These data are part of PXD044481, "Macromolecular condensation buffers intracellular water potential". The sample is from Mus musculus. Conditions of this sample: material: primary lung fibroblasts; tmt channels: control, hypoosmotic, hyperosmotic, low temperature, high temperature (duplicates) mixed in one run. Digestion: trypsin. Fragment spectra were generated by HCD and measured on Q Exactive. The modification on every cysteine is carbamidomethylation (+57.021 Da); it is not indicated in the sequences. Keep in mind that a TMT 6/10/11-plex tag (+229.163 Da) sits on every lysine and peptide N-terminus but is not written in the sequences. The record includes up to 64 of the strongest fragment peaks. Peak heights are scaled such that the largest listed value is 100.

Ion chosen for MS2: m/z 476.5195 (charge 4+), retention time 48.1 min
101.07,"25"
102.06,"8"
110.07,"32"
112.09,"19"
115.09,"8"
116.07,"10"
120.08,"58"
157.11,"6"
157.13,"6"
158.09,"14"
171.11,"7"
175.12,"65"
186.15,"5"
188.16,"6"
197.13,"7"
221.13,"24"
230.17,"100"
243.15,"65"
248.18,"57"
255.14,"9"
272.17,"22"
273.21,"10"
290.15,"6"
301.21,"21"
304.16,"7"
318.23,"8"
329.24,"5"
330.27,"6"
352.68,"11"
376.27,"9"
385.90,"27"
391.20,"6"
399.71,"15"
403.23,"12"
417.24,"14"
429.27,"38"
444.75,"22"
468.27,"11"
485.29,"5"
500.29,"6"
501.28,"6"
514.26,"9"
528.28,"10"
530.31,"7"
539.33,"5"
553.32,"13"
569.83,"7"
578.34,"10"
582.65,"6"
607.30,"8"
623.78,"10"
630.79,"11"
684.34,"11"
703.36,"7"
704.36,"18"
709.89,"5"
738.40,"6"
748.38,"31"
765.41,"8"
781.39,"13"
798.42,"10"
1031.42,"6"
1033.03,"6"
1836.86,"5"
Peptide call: AQFGDKPSEGRPR, 99%
Modifications: only the fixed ones
Elemental formula: C77[13C]8H137N23[15N]2O24
Monoisotopic mass: 1902.0477 Da
Precursor mass error: +0.6 ppm
Explained intensity: 62%
Bond coverage: 8 of 12
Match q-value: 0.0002
Protein: DNA-directed RNA polymerases I, II, and III subunit RPABC1 (Polr2e, Q80UW8)
Neutral mass: 1902.049 Da
Order not fixed by the main ion series: F3-D5, P7-E9
Annotated peaks: y1 (175.12), y2 (272.17), y4 (485.29), y4²⁺ (243.15), y7 (798.42), y7²⁺ (399.71), y8²⁺ (578.34), y8³⁺ (385.90), b1 (301.21), b2 (429.27), b5 (748.38), b6²⁺ (553.32), b9²⁺ (709.89), b10²⁺ (738.40), y1-H2O (157.11), y1-NH3 (158.09), y2-NH3 (255.14), y4-NH3 (468.27), y6-NH3 (684.34), y7-NH3 (781.39), y7-NH3²⁺ (391.20), y8-NH3²⁺ (569.83), a1 (273.21), int GDK (530.31), imm(Q) (101.07), imm(E) (102.06), imm(R-NH3) (112.09), imm(F) (120.08), tag ion (230.17)